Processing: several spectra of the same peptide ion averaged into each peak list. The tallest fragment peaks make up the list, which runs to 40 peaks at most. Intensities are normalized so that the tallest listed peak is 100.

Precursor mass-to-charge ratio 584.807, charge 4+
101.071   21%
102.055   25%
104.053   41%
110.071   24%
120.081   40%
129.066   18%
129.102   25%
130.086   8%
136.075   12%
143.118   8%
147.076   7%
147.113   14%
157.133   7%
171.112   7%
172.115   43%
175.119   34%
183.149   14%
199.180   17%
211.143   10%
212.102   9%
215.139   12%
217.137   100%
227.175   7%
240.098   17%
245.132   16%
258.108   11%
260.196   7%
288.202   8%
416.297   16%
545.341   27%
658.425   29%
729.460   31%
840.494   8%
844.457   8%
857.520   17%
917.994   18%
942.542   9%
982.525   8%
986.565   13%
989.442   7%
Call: MIEQFFRPDSVEQALELKR
Probability: 0.99
Modifications: none; Molecular formula: C104H166N28O31S; Monoisotopic mass: 2335.1995 Da; Share of listed intensity explained: 63%; Bond coverage: 10 of 18; From protein: Uncharacterized protein YgfM (ygfM, P64557); Taxon: Escherichia coli
Identified fragments: 175.119 (y1), 416.297 (y3), 545.341 (y4), 658.425 (y5), 729.460 (y6), 857.520 (y7), 986.565 (y8), 844.457 (y14++), 917.994 (y15++), 245.132 (b2), 840.494 (y7-NH3), 217.137 (a2), 240.098 (internal EQ-H2O), 258.108 (internal EQ), 101.071 (immonium Q), 102.055 (immonium E), 104.053 (immonium M), 120.081 (immonium F)

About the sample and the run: In terms of species, the sample is from Escherichia coli. Which fragmentation method? HCD.